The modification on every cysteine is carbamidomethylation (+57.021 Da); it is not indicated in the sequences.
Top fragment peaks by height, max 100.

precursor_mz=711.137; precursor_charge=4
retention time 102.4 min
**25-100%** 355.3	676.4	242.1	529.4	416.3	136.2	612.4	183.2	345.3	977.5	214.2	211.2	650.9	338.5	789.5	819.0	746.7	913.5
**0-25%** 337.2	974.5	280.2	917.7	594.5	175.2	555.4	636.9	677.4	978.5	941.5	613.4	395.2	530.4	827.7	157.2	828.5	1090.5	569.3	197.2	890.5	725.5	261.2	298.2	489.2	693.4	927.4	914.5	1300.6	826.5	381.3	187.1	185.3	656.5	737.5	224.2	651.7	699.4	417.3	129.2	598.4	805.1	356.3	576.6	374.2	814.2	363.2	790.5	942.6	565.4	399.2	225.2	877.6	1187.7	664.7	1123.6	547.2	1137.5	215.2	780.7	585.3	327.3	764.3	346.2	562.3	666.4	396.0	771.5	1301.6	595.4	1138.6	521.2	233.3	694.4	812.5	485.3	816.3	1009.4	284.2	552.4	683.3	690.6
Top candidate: QLLPIYDKPM(ox)IYYPLSTLM(ox)LAGIR (0.99)
Modifications: oxidation on M10 and oxidation on M19 | Chemical formula: C133H213N29O35S2 | Monoisotopic mass: 2840.5220 Da | Bonds covered: 15 of 23 | Stretches of unproven order: Q1-L2, P4-I5, Y6-M10, I11-Y12, G22-I23
Identified fragments:
mz,ion
136.2,immonium Y
157.2,y1-18
175.2,y1
214.2,a2
224.2,b2-18
242.1,b2
337.2,b3-18
345.3,y3
355.3,b3
356.3,b3 iso1
399.2,y4-17
416.3,y4
417.3,y4 iso1
529.4,y5
530.4,y5 iso1
565.4,b5
594.5,y11^2+
676.4,y6
677.4,y6 iso1
746.7,b12^2+
771.5,y7-18
789.5,y7
790.5,y7 iso1
814.2,y14^2+
890.5,y8
977.5,y9
978.5,y9 iso1
1090.5,y10
1187.7,y11

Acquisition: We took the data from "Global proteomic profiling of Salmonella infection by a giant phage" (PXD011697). Origin (species): Salmonella phage SPN3US. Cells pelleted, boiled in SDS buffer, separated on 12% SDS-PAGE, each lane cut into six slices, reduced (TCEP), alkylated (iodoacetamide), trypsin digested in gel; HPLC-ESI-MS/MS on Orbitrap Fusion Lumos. Recorded for this sample: material: cells; medium: M9CA medium with glucose. Digestion: trypsin. Run on Orbitrap Fusion Lumos. Low-resolution MS/MS; allow 0.5 m/z on fragment masses.